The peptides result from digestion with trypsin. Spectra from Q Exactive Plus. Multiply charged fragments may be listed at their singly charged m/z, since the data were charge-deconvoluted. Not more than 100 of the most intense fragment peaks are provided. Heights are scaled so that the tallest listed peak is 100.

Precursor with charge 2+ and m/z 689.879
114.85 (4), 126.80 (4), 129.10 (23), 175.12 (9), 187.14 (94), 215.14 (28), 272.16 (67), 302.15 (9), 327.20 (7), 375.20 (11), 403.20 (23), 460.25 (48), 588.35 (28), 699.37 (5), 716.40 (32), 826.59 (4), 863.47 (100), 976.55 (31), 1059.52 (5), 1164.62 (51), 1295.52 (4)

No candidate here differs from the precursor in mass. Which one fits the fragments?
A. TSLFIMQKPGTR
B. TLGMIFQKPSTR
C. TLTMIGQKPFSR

B, TLGMIFQKPSTR. The counts of b and y ions that match are 1 for A, 10 for B and 3 for C.

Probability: 99%
Peak labels: 175.12: y1 | 187.14: a2 | 215.14: b2 | 272.16: b3 | 302.15: LGM internal | 375.20: a4 | 403.20: b4 | 460.25: y4 | 588.35: y5 | 699.37: y6-NH3 | 716.40: y6 | 863.47: y7 | 976.55: y8 | 1164.62: y10